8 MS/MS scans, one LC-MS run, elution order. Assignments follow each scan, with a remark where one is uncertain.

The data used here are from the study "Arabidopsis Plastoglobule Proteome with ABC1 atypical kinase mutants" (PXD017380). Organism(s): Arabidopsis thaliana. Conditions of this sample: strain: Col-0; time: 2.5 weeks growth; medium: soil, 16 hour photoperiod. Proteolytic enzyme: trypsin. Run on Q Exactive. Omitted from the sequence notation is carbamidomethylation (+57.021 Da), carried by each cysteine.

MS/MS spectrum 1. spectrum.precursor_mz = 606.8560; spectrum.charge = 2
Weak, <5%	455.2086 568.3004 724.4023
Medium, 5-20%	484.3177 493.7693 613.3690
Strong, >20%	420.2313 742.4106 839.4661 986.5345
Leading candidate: LIFPEEVLPR
Probability correct: 99%
Precursor mass error: +5.0 ppm
Intensity explained: 99%
Cleavage: one end was not made by the enzyme
Order not fixed by the main ion series: V7-R10
Peak assignments:
420.2313	y7²⁺
484.3177	y4
493.7693	y8²⁺
568.3004	int. PEEVL
613.3690	y5
724.4023	y6-H2O
742.4106	y6
839.4661	y7
986.5345	y8

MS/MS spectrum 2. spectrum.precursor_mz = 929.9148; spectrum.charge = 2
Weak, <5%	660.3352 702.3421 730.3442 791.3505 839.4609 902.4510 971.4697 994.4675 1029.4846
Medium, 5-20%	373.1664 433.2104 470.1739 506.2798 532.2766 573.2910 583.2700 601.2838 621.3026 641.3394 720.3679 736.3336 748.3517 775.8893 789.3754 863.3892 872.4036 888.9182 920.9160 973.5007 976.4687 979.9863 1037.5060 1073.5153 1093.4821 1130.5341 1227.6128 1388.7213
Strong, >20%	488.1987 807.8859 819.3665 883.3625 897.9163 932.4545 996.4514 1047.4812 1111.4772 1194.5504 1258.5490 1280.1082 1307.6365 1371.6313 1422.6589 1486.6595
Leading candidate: DEKDLFDIM(+15.99)DDW(+31.99)LR
Probability correct: 85%
Runners-up: another sequence or form (confidence 15%)
Precursor mass error: +3.2 ppm
Intensity explained: 81%
Order not fixed by the main ion series: W12-R14
Peak assignments:
373.1664	b3
488.1987	b4
506.2798	y3
573.2910	a5
583.2700	b5-H2O
601.2838	b5
621.3026	y4
730.3442	b6-H2O
736.3336	y5
748.3517	b6
807.8859	y12²⁺
819.3665	y6-CH4SO
863.3892	b7
872.4036	y13²⁺
883.3625	y6
897.9163	prec-CH4SO²⁺
920.9160	prec-H2O²⁺
932.4545	y7-CH4SO
976.4687	b8
996.4514	y7
1047.4812	y8-CH4SO
1093.4821	y8-H2O
1111.4772	y8
1194.5504	y9-CH4SO
1258.5490	y9
1307.6365	y10-CH4SO
1371.6313	y10
1422.6589	y11-CH4SO
1486.6595	y11

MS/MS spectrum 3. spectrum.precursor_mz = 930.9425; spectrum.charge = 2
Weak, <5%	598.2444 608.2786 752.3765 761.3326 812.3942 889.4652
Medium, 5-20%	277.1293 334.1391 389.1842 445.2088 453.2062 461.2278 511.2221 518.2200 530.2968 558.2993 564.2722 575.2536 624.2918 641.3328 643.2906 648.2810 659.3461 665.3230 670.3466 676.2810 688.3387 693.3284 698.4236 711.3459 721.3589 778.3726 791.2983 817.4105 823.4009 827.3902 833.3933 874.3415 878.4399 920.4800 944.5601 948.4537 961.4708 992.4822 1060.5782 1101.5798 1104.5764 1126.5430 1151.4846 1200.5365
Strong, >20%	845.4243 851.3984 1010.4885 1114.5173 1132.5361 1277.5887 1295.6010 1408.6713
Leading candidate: YLGPFSGEPPSYLTGEF
Probability correct: 90%
Precursor mass error: +4.7 ppm
Intensity explained: 57%
Cleavage: one end was not made by the enzyme
Order not fixed by the main ion series: Y1-E8, P10-S11, T14-F17
Peak assignments:
334.1391	y3-H2O
389.1842	int. GPFS
445.2088	int. PPSY
453.2062	y4
558.2993	int. PPSYL
659.3461	int. PPSYLT
711.3459	y6-H2O
823.4009	a8
833.3933	b8-H2O
851.3984	b8
948.4537	b9
992.4822	y9-H2O
1010.4885	y9
1114.5173	b11-H2O
1132.5361	b11
1277.5887	b12-H2O
1295.6010	b12
1408.6713	b13

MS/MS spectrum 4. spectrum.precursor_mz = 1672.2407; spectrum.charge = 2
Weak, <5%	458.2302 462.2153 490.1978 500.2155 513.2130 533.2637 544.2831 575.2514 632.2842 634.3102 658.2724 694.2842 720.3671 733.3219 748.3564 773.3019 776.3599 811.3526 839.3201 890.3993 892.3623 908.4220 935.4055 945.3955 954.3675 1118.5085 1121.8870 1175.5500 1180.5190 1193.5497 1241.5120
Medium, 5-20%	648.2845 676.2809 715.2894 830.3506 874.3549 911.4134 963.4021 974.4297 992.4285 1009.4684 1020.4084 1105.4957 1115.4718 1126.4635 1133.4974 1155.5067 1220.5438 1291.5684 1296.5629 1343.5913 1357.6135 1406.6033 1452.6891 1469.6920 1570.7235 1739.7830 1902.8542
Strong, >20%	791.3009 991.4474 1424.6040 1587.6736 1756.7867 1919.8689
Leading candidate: YLGPFSENTPSYLTGEYPGDYGWDTAGLSAD
Probability correct: 90%
Precursor mass error: +4.5 ppm
Intensity explained: 63%
Cleavage: one end was not made by the enzyme
Order not fixed by the main ion series: Y1-N8, P10-S11, Y12-L13, G15-E16, P18-D20, W23-D24, G27-D31
Peak assignments:
462.2153	y5
490.1978	int. PGDYG
533.2637	y6
575.2514	int. PFSEN
634.3102	y7
776.3599	b7-H2O
890.3993	b8-H2O
908.4220	b8
935.4055	y9
974.4297	y10-H2O
991.4474	b9-H2O
992.4285	y10
1009.4684	b9
1155.5067	y11
1175.5500	b11-H2O
1193.5497	b11
1406.6033	y14-H2O
1424.6040	y14
1452.6891	b13-NH3
1469.6920	b13
1570.7235	b14
1587.6736	y15
1739.7830	b16-NH3
1756.7867	b16
1902.8542	b17-NH3
1919.8689	b17

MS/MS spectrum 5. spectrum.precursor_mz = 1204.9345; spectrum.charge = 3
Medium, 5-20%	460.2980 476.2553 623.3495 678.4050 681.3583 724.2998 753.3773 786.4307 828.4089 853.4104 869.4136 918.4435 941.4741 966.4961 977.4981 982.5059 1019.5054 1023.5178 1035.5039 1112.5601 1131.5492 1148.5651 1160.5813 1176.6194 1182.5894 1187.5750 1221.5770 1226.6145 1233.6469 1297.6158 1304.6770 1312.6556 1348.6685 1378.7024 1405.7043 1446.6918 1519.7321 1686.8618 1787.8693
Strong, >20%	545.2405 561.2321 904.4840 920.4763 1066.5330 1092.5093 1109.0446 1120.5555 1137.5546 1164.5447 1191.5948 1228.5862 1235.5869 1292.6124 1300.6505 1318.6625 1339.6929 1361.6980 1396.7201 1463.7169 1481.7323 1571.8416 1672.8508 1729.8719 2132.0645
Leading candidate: VAGNGPLGEAED(-18.01)LLYPGGSFDPLGLATDPEAFAELK
Probability correct: 25%
Runners-up: VAGNGPLGE(-18.01)AEDLLYPGGSFDPLGLATDPEAFAELK (confidence 5%); VAGNGPLGEAE(-18.01)DLLYPGGSFDPLGLATDPEAFAELK (confidence 5%); another sequence or form (confidence 65%)
Localization is not certain.
Peak assignments (best match):
561.2321	int. PGGSFD
681.3583	y13²⁺
786.4307	y15²⁺
904.4840	y8
1019.5054	y9
1066.5330	y21²⁺
1092.5093	b12
1120.5555	y10
1187.5750	b13-H2O
1191.5948	y11
1300.6505	b14-H2O
1304.6770	y12
1318.6625	b14
1361.6980	y13
1463.7169	b15-H2O
1481.7323	b15
1571.8416	y15
1686.8618	y16
2132.0645	y21

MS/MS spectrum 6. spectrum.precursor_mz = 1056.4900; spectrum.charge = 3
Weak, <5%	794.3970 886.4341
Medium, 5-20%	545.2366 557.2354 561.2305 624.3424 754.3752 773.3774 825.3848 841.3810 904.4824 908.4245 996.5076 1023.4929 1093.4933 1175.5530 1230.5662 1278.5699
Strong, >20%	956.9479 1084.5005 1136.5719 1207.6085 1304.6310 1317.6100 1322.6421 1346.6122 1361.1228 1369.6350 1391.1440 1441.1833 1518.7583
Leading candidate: GPIENLFDHLADPVANNAWSYATNFVPGN plus an aluminium ion in place of three protons (+23.958 Da), site not determined
Probability correct: 40%
Runners-up: another sequence or form (confidence 60%)
Peak assignments:
624.3424	b6
754.3752	b7-NH3
886.4341	b8
956.9479	b18²⁺
1023.4929	b9
1084.5005	b20-H2O²⁺
1093.4933	b20²⁺
1136.5719	b10
1207.6085	b11
1346.6122	b12
1441.1833	b26²⁺

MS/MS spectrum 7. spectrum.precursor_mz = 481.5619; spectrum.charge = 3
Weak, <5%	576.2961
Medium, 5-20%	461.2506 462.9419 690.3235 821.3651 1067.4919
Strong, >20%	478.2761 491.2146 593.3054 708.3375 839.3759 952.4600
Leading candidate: DLFDIMDDW(+3.99)LR
Probability correct: 85%
Runners-up: another sequence or form (confidence 15%)
Precursor mass error: +6.3 ppm
Intensity explained: 95%
Order not fixed by the main ion series: D1-F3, W9-R11
Peak assignments:
461.2506	y3-NH3
478.2761	y3
491.2146	b4
593.3054	y4
690.3235	y5-H2O
708.3375	y5
821.3651	y6-H2O
839.3759	y6
952.4600	y7
1067.4919	y8

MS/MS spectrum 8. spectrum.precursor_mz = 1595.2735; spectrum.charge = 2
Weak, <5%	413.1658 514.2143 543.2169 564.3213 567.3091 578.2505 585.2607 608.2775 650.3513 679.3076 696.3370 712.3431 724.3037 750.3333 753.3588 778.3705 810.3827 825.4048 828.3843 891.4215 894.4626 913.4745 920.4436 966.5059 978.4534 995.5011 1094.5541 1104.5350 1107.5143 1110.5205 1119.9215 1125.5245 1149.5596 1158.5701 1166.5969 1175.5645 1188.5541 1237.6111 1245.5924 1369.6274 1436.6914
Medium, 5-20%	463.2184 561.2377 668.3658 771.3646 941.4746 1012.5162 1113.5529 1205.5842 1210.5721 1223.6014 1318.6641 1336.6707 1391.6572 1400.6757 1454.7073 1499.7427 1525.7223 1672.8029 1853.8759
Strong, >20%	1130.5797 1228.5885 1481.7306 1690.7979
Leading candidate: VAGNGPLGEAEDLLYPGGSFDPLGLATDPEAF
Probability correct: 90%
Precursor mass error: +4.2 ppm
Intensity explained: 54%
Cleavage: one end was not made by the enzyme
Order not fixed by the main ion series: V1-D12, P16-F20, P22-L23, G24-L25, A26-T27, P29-F32
Peak assignments:
413.1658	int. DPEA
463.2184	y4
578.2505	y5
750.3333	y7
778.3705	b9-NH3
920.4436	y9
978.4534	b11-NH3
1110.5205	b12
1130.5797	y11
1205.5842	b13-H2O
1223.6014	b13
1245.5924	y12
1318.6641	b14-H2O
1336.6707	b14
1481.7306	b15-H2O
1499.7427	b15
1672.8029	y17-H2O
1690.7979	y17
1853.8759	y18